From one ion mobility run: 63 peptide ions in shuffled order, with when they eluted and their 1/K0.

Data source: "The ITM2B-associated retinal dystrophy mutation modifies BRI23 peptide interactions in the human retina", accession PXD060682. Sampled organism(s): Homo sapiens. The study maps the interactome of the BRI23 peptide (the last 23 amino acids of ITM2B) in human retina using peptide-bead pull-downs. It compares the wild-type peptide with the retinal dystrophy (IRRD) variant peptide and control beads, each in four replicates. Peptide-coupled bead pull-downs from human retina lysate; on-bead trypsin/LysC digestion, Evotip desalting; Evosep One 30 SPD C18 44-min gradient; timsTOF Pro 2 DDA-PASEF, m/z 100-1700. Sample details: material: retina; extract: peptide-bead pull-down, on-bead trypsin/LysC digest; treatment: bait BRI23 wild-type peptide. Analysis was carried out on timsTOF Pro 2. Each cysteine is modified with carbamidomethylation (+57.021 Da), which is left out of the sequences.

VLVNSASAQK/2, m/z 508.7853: 8.2 min, 1/K0 0.839
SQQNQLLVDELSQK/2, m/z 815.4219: 29.5 min, 1/K0 1.066
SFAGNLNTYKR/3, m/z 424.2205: 15.0 min, 1/K0 0.751
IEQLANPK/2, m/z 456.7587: 10.1 min, 1/K0 0.807
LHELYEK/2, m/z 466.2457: 9.4 min, 1/K0 0.830
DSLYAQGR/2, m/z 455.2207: 9.7 min, 1/K0 0.795
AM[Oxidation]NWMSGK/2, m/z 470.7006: 13.6 min, 1/K0 0.795
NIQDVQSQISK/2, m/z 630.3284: 15.1 min, 1/K0 0.924
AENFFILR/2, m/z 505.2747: 34.4 min, 1/K0 0.854
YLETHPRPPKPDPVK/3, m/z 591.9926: 10.3 min, 1/K0 0.897
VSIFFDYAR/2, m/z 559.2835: 34.9 min, 1/K0 0.902
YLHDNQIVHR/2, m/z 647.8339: 9.1 min, 1/K0 0.951
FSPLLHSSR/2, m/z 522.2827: 15.4 min, 1/K0 0.885
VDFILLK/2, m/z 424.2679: 35.1 min, 1/K0 0.789
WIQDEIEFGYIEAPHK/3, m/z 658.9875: 35.8 min, 1/K0 0.948
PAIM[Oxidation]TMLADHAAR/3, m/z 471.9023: 31.0 min, 1/K0 0.773
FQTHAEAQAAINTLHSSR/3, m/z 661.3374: 18.6 min, 1/K0 0.974
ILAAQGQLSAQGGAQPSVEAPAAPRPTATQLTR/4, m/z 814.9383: 25.8 min, 1/K0 1.081
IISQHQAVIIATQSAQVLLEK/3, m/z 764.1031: 40.3 min, 1/K0 1.063
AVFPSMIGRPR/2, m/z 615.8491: 24.5 min, 1/K0 0.976
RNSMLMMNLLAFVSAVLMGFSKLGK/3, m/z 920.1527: 42.6 min, 1/K0 1.195
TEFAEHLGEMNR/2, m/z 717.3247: 18.4 min, 1/K0 1.008
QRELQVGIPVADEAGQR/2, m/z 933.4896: 23.5 min, 1/K0 1.144
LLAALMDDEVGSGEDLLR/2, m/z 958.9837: 39.3 min, 1/K0 1.175
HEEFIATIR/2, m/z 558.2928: 19.3 min, 1/K0 0.902
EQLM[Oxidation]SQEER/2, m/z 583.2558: 6.3 min, 1/K0 0.890
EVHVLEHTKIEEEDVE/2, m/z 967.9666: 17.3 min, 1/K0 1.174
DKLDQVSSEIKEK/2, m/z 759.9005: 15.1 min, 1/K0 0.991
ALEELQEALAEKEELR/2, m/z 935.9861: 33.2 min, 1/K0 1.163
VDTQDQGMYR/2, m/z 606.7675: 9.8 min, 1/K0 0.912
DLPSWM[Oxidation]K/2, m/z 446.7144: 20.2 min, 1/K0 0.771
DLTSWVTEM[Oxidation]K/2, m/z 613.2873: 37.4 min, 1/K0 0.920
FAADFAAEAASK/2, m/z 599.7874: 22.7 min, 1/K0 0.905
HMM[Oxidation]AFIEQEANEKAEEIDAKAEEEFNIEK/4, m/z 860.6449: 37.9 min, 1/K0 1.081
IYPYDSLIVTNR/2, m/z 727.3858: 32.6 min, 1/K0 1.022
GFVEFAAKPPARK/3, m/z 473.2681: 17.8 min, 1/K0 0.776
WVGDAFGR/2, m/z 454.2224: 22.5 min, 1/K0 0.801
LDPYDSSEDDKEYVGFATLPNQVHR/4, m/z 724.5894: 30.8 min, 1/K0 0.996
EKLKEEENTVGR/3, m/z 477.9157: 6.5 min, 1/K0 0.776
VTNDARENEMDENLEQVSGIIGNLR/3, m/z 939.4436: 39.8 min, 1/K0 0.982
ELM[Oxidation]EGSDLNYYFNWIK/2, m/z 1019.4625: 42.0 min, 1/K0 1.217
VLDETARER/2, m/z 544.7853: 6.7 min, 1/K0 0.883
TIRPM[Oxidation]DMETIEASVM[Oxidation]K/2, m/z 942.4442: 34.9 min, 1/K0 1.151
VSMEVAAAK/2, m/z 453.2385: 12.1 min, 1/K0 0.788
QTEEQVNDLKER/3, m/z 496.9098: 9.2 min, 1/K0 0.787
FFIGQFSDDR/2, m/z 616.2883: 32.4 min, 1/K0 0.933
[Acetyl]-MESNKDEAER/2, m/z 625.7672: 7.3 min, 1/K0 0.921
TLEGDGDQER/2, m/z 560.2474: 6.1 min, 1/K0 0.872
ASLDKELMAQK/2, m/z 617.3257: 16.1 min, 1/K0 0.949
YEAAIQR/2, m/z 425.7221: 9.3 min, 1/K0 0.773
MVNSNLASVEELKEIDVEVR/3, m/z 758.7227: 35.1 min, 1/K0 0.973
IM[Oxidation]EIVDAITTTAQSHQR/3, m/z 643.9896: 34.3 min, 1/K0 0.959
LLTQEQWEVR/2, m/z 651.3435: 25.2 min, 1/K0 0.962
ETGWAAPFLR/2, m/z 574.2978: 35.0 min, 1/K0 0.882
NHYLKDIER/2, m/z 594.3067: 10.5 min, 1/K0 0.926
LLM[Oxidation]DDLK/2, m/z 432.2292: 24.4 min, 1/K0 0.794
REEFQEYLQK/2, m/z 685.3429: 19.6 min, 1/K0 0.971
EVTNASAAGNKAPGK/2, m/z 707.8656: 5.6 min, 1/K0 0.979
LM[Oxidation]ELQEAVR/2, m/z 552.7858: 23.1 min, 1/K0 0.891
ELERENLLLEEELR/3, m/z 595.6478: 31.6 min, 1/K0 0.868
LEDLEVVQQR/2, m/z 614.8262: 20.7 min, 1/K0 0.922
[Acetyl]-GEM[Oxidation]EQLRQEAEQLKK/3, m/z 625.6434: 31.2 min, 1/K0 0.858
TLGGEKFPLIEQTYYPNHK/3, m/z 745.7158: 30.2 min, 1/K0 1.009